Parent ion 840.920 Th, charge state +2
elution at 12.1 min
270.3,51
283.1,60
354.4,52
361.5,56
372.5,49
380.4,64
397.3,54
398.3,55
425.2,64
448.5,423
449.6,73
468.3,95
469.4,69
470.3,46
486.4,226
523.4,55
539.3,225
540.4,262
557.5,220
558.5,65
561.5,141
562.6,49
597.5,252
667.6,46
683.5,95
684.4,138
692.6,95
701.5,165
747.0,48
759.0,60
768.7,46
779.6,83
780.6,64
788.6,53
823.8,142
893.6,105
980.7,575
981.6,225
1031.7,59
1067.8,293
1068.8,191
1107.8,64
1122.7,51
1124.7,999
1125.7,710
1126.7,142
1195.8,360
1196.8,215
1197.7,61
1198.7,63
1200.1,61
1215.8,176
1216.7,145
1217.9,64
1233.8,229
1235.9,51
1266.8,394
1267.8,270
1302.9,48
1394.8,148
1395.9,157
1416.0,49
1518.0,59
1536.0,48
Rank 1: NTAQAAGSSNSMISLTK
Posterior probability: 0.99
Other candidates: none
Elemental formula: C67H117N21O27S; Cleavages seen: 12 of 16; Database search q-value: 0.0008; Neutral mass: 1679.825 Da
Peaks accounted for: 361.5 y3 | 448.5 y4 | 561.5 y5 | 692.6 y6 | 779.6 y7 | 893.6 y8 | 980.7 y9 | 1067.8 y10 | 1124.7 y11 | 1195.8 y12 | 1266.8 y13 | 1394.8 y14 | 486.4 b5 | 557.5 b6 | 701.5 b8 | 788.6 b9 | 1233.8 b13 | 1107.8 y11-NH3 | 270.3 b3-NH3 | 397.3 b4-H2O | 398.3 b4-NH3 | 468.3 b5-H2O | 539.3 b6-H2O | 540.4 b6-NH3 | 597.5 b7-NH3 | 683.5 b8-H2O | 684.4 b8-NH3 | 1215.8 b13-H2O | 1302.9 b14-H2O | 1518.0 b16-NH3 | 449.6 y4+i | 558.5 b6+i | 562.6 y5+i | 981.6 y9+i | 1068.8 y10+i | 1125.7 y11+i | 1196.8 y12+i | 1267.8 y13+i | 1395.9 y14+i

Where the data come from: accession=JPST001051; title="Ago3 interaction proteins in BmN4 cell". The sample comes from Bombyx mori. Sample details: strain: BmN4; material: cell lysate; extract: anti-Ago3 immunoprecipitate. The protease here was trypsin. For these measurements the instrument was LTQ Orbitrap Velos and fragmentation was done by CID. The fragment scans are low resolution (about ±0.5 m/z).